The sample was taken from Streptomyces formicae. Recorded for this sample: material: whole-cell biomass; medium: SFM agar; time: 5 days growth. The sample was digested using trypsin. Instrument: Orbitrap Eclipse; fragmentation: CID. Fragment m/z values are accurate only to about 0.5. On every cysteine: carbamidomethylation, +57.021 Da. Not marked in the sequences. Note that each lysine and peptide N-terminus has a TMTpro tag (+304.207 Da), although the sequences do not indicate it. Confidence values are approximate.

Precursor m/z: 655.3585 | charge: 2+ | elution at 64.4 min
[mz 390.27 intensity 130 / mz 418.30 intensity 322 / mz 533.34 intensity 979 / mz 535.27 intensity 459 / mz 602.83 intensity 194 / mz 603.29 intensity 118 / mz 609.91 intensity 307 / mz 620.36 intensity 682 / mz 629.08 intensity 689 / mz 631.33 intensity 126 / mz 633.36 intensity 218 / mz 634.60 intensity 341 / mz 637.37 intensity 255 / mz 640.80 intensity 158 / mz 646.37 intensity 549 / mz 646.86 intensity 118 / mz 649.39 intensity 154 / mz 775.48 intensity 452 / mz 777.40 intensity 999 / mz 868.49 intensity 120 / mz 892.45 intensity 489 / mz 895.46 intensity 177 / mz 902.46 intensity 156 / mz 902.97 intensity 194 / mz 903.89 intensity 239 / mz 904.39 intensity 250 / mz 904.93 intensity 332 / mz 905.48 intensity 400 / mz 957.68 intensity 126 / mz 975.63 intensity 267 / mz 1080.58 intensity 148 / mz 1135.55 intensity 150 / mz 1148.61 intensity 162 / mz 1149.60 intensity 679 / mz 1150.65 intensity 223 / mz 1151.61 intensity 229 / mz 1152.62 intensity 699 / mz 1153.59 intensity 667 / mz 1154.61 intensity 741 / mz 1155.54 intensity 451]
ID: IDIETVCR
How sure: 0.99
Modifications: only the fixed ones; Calculated monoisotopic mass: 1308.7032 Da; Matched intensity: 30%; Backbone bonds with an ion: 5 of 7; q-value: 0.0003; Source protein: Transcriptional regulator, TetR family (KY5_2384, A0A291Q721); Residues whose order the peaks leave open: I3-E4, T5-V6
Peak annotations:
[mz 390.27 intensity 130 <a1> / mz 418.30 intensity 322 <b1> / mz 533.34 intensity 979 <b2> / mz 535.27 intensity 459 <y4> / mz 602.83 intensity 194 <n/a> / mz 603.29 intensity 118 <n/a> / mz 609.91 intensity 307 <n/a> / mz 620.36 intensity 682 <n/a> / mz 629.08 intensity 689 <n/a> / mz 631.33 intensity 126 <n/a> / mz 633.36 intensity 218 <n/a> / mz 634.60 intensity 341 <n/a> / mz 637.37 intensity 255 <n/a> / mz 640.80 intensity 158 <n/a> / mz 646.37 intensity 549 <n/a> / mz 646.86 intensity 118 <n/a> / mz 649.39 intensity 154 <n/a> / mz 775.48 intensity 452 <b4> / mz 777.40 intensity 999 <y6> / mz 868.49 intensity 120 <n/a> / mz 892.45 intensity 489 <y7> / mz 895.46 intensity 177 <n/a> / mz 902.46 intensity 156 <n/a> / mz 902.97 intensity 194 <n/a> / mz 903.89 intensity 239 <n/a> / mz 904.39 intensity 250 <n/a> / mz 904.93 intensity 332 <n/a> / mz 905.48 intensity 400 <n/a> / mz 957.68 intensity 126 <n/a> / mz 975.63 intensity 267 <b6> / mz 1080.58 intensity 148 <n/a> / mz 1135.55 intensity 150 <b7> / mz 1148.61 intensity 162 <n/a> / mz 1149.60 intensity 679 <n/a> / mz 1150.65 intensity 223 <n/a> / mz 1151.61 intensity 229 <n/a> / mz 1152.62 intensity 699 <n/a> / mz 1153.59 intensity 667 <n/a> / mz 1154.61 intensity 741 <n/a> / mz 1155.54 intensity 451 <n/a>]